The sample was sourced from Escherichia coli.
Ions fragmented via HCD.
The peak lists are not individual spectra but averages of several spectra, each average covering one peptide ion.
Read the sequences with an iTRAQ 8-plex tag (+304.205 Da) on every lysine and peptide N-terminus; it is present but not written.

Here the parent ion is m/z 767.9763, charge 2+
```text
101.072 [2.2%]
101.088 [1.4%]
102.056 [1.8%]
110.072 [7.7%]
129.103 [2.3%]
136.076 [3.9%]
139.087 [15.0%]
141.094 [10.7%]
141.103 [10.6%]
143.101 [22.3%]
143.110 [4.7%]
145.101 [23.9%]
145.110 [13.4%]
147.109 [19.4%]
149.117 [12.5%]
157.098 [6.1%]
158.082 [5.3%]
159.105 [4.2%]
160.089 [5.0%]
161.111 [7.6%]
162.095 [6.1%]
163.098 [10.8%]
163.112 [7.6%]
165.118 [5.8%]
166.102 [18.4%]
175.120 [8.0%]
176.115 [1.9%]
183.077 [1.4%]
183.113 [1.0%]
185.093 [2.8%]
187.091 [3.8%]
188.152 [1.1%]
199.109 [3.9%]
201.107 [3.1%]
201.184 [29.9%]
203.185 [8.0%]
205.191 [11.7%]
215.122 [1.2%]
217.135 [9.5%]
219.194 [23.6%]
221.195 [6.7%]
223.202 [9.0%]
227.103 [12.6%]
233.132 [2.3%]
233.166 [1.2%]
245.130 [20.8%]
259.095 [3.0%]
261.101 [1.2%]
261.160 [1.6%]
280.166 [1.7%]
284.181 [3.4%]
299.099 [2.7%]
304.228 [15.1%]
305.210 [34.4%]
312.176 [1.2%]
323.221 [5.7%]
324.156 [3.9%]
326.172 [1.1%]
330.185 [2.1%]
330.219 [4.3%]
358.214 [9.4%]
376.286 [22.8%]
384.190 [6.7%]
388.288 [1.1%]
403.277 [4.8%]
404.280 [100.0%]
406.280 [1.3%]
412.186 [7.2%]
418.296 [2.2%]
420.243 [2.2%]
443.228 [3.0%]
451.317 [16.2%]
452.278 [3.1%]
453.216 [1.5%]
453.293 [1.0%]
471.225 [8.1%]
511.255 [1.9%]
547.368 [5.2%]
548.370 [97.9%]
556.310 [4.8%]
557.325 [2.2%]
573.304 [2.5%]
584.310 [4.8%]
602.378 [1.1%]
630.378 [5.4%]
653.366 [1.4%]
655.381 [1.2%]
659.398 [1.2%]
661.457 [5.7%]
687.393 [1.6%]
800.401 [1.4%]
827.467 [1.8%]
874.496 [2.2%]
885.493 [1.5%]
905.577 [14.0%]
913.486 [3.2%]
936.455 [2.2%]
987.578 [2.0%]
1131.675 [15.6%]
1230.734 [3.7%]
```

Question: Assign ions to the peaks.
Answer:
ion	m/z
immonium E	102.056
intact tag	305.210
internal PEP	324.156
internal PFI	358.214
a(1)	376.286
b(1)	404.280
y(1)	451.317
y(5)++	453.293
internal PEPF	471.225
y(2)	548.370
internal PEPFI	584.310
a(3)	602.378
b(3)	630.378
y(3)	661.457
b(5)	874.496
y(5)	905.577
b(6)	987.578
y(7)	1131.675

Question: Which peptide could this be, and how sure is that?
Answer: VPEPFIPK
Confidence in the match: 0.99